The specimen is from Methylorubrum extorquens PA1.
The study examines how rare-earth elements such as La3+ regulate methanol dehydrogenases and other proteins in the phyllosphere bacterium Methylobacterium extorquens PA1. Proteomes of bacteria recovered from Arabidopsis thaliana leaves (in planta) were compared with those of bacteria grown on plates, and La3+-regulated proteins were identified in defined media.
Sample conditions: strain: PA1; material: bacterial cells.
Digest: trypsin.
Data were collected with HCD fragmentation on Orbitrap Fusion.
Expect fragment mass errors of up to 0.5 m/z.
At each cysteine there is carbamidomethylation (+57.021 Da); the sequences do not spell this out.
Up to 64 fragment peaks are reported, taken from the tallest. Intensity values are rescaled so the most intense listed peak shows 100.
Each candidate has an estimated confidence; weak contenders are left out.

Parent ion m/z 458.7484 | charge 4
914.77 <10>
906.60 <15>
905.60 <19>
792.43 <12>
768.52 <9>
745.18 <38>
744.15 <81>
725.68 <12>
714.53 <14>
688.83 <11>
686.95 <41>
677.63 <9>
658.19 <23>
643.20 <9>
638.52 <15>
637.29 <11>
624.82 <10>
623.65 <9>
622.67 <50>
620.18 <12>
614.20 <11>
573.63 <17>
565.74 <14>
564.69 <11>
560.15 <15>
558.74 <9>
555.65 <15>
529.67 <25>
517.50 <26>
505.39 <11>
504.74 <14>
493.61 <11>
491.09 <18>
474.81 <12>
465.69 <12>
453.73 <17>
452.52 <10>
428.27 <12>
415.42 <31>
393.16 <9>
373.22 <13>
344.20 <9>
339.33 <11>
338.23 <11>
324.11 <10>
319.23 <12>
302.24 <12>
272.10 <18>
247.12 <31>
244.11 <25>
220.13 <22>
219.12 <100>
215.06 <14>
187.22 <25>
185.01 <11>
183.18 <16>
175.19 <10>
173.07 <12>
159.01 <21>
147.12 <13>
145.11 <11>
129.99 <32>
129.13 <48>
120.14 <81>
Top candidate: VFVDGAPIKLTSHEYR 0.99
Formula: C84H130N22O24; Mass error: +0.9 ppm; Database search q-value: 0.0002
Peak labels: 175.19 -> y1+, 338.23 -> y2+, 792.43 -> y6+, 905.60 -> y7+, 517.50 -> y8++, 622.67 -> y10++, 415.42 -> y10+++, 658.19 -> y11++, 744.15 -> y13++, 247.12 -> b2+, 219.12 -> a2+, 120.14 -> imm F